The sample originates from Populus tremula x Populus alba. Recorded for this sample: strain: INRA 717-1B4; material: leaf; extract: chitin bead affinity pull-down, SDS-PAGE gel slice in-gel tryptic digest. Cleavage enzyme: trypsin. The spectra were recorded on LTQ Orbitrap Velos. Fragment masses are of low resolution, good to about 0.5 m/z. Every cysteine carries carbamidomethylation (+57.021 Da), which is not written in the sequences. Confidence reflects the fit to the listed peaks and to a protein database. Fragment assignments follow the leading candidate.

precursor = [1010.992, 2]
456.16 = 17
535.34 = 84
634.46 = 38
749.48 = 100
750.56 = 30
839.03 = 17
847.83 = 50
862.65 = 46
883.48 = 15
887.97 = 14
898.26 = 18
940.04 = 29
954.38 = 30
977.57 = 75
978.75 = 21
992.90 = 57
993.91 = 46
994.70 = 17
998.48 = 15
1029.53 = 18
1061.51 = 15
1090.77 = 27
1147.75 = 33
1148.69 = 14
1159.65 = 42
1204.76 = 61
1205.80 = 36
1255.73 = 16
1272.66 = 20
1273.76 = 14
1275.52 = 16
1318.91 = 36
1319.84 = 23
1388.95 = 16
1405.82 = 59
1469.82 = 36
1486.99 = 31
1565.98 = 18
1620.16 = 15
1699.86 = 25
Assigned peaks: y4 = 535.34, y5 +V = 634.46, y6 +D = 749.48, y7 +L = 862.65, y8 +D = 977.57, y9 +L = 1090.77, y10 +G = 1147.75, y11 +G = 1204.76, y12 +N = 1318.91, y13 +S = 1405.82, y14 +C = 1565.98, y15 2+ +Q = 847.83, b11 = 1159.65, b12 +L = 1272.66, b16 = 1699.86, b12-NH3 = 1255.73, b14-NH3 = 1469.82, y6 M+1 = 750.56, y8 M+1 = 978.75, y10 M+1 = 1148.69, y11 M+1 = 1205.80, b12 M+1 = 1273.76, y12 M+1 = 1319.84
Ranking:
#1 IVDQCSNGGLDLDVNVFR, probability 0.99
Chemical formula: C85H137N25O30S
Theoretical neutral mass: 2019.9684 Da
Share of listed intensity explained: 70%
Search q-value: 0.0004
Order not shown by the fragments: I1-D3, N15-V16, F17-R18